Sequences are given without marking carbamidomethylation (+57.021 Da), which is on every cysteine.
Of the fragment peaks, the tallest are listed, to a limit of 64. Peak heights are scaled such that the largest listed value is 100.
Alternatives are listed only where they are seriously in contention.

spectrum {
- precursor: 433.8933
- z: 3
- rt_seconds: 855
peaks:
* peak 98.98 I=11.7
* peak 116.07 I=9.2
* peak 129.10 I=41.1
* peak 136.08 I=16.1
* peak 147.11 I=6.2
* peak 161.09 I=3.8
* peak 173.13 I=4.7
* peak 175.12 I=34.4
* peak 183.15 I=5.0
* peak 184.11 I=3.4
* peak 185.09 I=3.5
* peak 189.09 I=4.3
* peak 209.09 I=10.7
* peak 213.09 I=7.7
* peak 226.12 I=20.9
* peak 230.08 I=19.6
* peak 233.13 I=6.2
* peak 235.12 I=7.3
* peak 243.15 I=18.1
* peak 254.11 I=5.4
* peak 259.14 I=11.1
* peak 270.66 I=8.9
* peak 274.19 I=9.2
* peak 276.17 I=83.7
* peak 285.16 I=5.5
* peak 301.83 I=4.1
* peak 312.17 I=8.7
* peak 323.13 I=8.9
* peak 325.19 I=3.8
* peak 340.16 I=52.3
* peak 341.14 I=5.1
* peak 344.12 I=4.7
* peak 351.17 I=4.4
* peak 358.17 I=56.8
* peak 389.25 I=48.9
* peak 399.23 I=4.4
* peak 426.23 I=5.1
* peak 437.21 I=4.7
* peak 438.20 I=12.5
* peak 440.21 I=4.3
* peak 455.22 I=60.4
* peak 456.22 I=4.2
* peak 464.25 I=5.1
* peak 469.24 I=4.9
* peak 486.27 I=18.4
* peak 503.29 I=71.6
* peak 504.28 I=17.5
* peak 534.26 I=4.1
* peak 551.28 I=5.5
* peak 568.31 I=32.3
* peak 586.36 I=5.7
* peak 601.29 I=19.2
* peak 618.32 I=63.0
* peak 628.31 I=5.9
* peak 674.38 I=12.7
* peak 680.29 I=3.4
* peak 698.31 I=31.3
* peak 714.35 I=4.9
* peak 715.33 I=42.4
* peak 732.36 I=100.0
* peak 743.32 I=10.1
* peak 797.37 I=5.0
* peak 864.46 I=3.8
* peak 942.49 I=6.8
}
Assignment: NKDPLNDNITR
Probability: 0.99
Formula: C53H90N18O20
Theoretical neutral mass: 1298.6579 Da
Precursor mass error: +0.1 ppm
Share of listed intensity explained: 73%
Protein match: Myosin type II heavy chain (SMACR_01243, A0A8S8ZIF4)
Position in protein: 686-696
Protein's organism: Sordaria macrospora
Peaks accounted for:
* 175.12 = y_1
* 185.09 = internal-DP-CO
* 213.09 = internal-DP
* 226.12 = b_2-NH3
* 230.08 = internal-ND
* 243.15 = b_2
* 259.14 = y_2-NH3
* 276.17 = y_2
* 325.19 = internal-PLN
* 340.16 = b_3-H2O
* 341.14 = b_3-NH3
* 344.12 = internal-NDN
* 358.17 = b_3
* 389.25 = y_3
* 437.21 = b_4-H2O
* 438.20 = b_4-NH3
* 440.21 = internal-DPLN
* 455.22 = b_4
* 456.22 = b_8++
* 486.27 = y_4-NH3
* 503.29 = y_4
* 551.28 = b_5-NH3
* 568.31 = b_5
* 601.29 = y_5-NH3
* 618.32 = y_5
* 714.35 = y_6-H2O
* 715.33 = y_6-NH3
* 732.36 = y_6
* 797.37 = b_7
* 942.49 = y_8

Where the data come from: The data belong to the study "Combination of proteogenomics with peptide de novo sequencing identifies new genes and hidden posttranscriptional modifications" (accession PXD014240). The sample analysed here came from Sordaria macrospora. The sample: strain: R19027 (wild type); genotype: wild type; genome: PRJNA391581; material: mycelium; time: 7 days; medium: BMM liquid medium; method: trypsin digestion, pH 8. The enzyme used for digestion was trypsin.